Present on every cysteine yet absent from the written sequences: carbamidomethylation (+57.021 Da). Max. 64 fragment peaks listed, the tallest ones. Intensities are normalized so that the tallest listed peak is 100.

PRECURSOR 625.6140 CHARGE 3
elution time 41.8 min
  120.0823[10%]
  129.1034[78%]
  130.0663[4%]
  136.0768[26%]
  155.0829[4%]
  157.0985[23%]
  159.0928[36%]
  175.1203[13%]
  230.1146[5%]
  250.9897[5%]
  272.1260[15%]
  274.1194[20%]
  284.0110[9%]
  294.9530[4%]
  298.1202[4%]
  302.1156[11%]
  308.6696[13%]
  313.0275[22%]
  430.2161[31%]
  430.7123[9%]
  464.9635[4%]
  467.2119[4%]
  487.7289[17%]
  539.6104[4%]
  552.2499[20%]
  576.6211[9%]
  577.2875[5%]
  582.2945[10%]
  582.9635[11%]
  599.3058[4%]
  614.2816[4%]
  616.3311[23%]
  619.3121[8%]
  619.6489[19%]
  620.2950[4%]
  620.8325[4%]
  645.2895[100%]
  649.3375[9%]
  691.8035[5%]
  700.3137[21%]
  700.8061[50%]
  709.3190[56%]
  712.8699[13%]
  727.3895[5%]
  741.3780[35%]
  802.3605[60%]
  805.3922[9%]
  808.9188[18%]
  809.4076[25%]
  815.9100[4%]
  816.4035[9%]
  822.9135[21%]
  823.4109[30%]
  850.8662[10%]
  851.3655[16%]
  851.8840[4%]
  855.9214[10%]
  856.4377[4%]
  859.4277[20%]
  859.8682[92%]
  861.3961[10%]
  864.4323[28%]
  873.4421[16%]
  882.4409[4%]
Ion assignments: 645.2895 is y11^2+, 859.8682 is y14^2+, 129.1034 is a2, 802.3605 is y13^2+, 709.3190 is y12^2+, 700.8061 is y12-NH3^2+, 159.0928 is imm. W, 430.2161 is y8^2+, 157.0985 is b2, 616.3311 is y6, 700.3137 is y12-H2O^2+, 552.2499 is y10^2+, 859.4277 is y8, 274.1194 is int(DW-CO), 487.7289 is y9^2+, 851.3655 is y14-NH3^2+, 272.1260 is b3, 308.6696 is y6^2+, 175.1203 is y1, 302.1156 is int(DW), 850.8662 is b15^2+, 599.3058 is y6-NH3
Best candidate: GVDWQWEDQDGGNGRR
ID confidence: 99%
Other contenders: n/a
Share of listed intensity explained: 62%
Cleavages seen: 9 of 15
Order not shown by the fragments: G1-V2, Q9-D10, G11-R15

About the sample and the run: Biological source: Homo sapiens. The digesting enzyme was trypsin. Fragmentation was carried out by HCD.